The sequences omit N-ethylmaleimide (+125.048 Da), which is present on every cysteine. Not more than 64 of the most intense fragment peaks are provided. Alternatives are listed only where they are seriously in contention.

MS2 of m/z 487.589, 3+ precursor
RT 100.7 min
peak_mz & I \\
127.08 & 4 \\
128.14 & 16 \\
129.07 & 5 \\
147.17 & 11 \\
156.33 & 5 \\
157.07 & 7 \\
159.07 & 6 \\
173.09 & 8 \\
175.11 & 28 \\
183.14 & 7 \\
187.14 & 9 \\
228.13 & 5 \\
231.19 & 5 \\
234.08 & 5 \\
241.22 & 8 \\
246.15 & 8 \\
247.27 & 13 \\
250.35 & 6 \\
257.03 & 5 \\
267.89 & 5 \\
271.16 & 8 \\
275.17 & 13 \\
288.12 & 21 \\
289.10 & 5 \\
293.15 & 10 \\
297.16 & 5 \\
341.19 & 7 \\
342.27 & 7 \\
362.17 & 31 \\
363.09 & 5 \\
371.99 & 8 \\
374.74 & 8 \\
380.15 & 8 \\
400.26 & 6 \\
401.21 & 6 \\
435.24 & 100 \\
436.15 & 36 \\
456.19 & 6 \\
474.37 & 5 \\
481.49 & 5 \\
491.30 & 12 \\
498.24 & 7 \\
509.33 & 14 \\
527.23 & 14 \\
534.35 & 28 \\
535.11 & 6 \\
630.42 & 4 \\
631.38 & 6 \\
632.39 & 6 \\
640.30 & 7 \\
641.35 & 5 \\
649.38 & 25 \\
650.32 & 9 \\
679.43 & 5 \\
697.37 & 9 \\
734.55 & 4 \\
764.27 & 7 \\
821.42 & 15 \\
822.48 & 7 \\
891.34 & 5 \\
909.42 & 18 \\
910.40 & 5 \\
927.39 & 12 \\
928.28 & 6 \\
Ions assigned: {"128.14": "a1", "147.17": "b2++", "157.07": "y1-H2O", "175.11": "y1", "271.16": "y2-NH3", "275.17": "b2-H2O", "288.12": "y2", "293.15": "b2", "362.17": "b3-H2O", "363.09": "b3-H2O isotope", "380.15": "b3", "435.24": "y3", "436.15": "y3 isotope", "509.33": "b4-H2O", "527.23": "b4", "534.35": "y4", "631.38": "y5-H2O", "640.30": "b5", "649.38": "y5", "650.32": "y5 isotope", "697.37": "b6", "821.42": "y7", "822.48": "y7 isotope", "909.42": "b8-H2O", "910.40": "b8-H2O isotope", "927.39": "b8", "928.28": "b8 isotope"}
Proposed peptides: {"[Acetyl]-LHSFLGDDVFLR": "90%"}
Modified residues: acetylation on the N-terminus | Formula: C68H101N17O19 | Share of listed intensity explained: 67% | Protein: Glycogen phosphorylase, liver form (PYGL, P06737)

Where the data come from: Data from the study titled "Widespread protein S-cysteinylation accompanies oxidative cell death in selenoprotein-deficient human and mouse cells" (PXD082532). Organisms in this study: Homo sapiens and Mus musculus. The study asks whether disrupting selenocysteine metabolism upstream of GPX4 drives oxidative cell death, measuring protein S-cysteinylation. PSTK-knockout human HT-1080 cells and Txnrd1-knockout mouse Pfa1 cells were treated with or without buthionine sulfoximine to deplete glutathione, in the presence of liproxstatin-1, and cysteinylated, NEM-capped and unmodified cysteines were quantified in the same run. Recorded for this sample: extract: in-gel tryptic digest. Digest: trypsin. How were the spectra acquired? On Orbitrap Fusion Lumos, using HCD. Fragment tolerance: 0.5 m/z.